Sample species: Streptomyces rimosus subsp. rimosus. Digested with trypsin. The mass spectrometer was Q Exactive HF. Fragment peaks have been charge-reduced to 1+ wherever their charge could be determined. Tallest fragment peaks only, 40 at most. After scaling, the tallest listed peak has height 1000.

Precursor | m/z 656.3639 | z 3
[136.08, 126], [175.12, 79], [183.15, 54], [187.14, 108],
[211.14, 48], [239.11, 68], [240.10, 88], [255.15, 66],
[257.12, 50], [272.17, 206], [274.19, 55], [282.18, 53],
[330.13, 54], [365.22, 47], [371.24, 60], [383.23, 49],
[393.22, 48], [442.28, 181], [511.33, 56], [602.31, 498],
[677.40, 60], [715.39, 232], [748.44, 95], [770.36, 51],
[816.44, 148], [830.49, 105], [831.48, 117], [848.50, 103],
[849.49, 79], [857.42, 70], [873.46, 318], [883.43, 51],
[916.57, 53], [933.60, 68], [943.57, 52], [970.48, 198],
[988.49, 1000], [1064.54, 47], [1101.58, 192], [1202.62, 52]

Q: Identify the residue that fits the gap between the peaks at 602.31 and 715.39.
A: Spacing 113.08 -> leucine or isoleucine (L/I), residue mass 113.08.

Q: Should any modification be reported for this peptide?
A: Yes. Reportable: deamidation on N10 and carbamidomethylation on C14.

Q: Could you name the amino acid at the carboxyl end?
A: Arginine, i.e. R.

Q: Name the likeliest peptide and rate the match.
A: QQVKPLATLN[Deamidated]GTLC[Carbamidomethyl]AVPR
Conf.: secure
Close rivals: none

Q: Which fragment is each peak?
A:
y1: 175.12
int. PL-CO: 183.15
int. PL: 211.14
b2-H2O: 239.11
b2-NH3: 240.10
y2-NH3: 255.15
b2: 257.12
y2: 272.17
int. PLA: 282.18
y3: 371.24
b7 2+: 383.23
y4: 442.28
y5: 602.31
b6-NH3: 677.40
y6: 715.39
b7-NH3: 748.44
y7: 816.44
b8-H2O: 848.50
b8-NH3: 849.49
y8: 873.46
y9-H2O: 970.48
y9: 988.49
y10: 1101.58
y11: 1202.62